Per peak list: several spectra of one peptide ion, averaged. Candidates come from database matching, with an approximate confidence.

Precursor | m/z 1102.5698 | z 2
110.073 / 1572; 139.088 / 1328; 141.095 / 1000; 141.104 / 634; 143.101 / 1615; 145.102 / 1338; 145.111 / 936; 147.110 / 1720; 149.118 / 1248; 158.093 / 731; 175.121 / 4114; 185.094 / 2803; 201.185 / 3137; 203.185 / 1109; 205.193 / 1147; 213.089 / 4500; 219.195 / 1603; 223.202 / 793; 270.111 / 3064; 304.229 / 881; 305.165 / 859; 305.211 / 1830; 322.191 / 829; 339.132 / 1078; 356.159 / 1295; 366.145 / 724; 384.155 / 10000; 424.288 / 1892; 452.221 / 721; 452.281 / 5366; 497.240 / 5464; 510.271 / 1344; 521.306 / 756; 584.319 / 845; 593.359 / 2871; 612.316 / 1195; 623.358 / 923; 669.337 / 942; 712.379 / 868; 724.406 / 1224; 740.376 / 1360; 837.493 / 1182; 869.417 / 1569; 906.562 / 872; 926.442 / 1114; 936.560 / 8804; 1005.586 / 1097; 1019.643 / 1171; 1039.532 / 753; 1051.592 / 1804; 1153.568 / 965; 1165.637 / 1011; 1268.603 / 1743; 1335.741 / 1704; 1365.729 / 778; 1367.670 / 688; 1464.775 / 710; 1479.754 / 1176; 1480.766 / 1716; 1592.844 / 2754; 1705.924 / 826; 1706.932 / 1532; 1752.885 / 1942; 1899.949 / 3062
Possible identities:
* (itraq8)-FC(cam)GAEGLNN(deam)VITLSTFR	0.99
Intensity explained: 45%; Source protein: Thiol peroxidase (tpx, P0A862)
Fragment assignments: y1-NH3 158.093; y1 175.121; y2-NH3 305.165; tag ion 305.211; y2 322.191; a1 424.288; b1 452.281; y4 510.271; a2 584.319; b2 612.316; y5 623.358; b3 669.337; a4 712.379; y6 724.406; b4 740.376; y7 837.493; b5 869.417; b6 926.442; y8 936.560; b7 1039.532; y9 1051.592; b8 1153.568; y10 1165.637; b9 1268.603; y12 1335.741; b10 1367.670; y13 1464.775; b11 1480.766; y15 1592.844; y16 1752.885

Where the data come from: Sample species: Escherichia coli. MS2 fragmentation method: HCD.